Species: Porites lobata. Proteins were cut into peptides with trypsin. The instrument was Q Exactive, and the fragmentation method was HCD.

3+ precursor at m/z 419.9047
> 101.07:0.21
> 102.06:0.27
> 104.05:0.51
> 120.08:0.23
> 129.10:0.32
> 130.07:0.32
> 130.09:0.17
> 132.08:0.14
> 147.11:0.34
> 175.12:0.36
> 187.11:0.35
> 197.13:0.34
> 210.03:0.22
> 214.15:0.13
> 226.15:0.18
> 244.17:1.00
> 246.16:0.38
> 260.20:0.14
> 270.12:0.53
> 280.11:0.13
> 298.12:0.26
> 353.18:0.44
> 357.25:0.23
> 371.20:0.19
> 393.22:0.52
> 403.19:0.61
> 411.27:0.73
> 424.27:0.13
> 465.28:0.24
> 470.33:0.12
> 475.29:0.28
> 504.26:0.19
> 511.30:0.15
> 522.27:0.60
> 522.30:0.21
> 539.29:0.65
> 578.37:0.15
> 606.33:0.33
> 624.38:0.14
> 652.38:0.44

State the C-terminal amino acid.
Lysine (K).

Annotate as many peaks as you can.
147.11  y(1) +K
260.20  y(2) +L
475.29  y(4) +NT
606.33  y(5) +M
522.30  y(9)²⁺
371.20  b(3) +DVR
539.29  b(5) +PA
652.38  b(6) +L
129.10  y(1)-H2O
130.09  y(1)-NH3
522.27  b(5)-NH3
187.11  a(2)
511.30  a(5)
624.38  a(6)
424.27  internal VRPA
104.05  immonium M

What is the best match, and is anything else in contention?
DVRPALMNTLK
Certainty: 99%

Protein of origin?
NADP-dependent oxidoreductase domain-containing protein (PLOB_00034679, A0ABN8P1L6), residues 86 to 96.

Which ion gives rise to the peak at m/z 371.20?
That peak, m/z 371.20, is b(3): the first 3 residues (DVR), charge 1+.

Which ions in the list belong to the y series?
y1, y2, y4, y5 and y9.

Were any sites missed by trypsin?
Count: 0.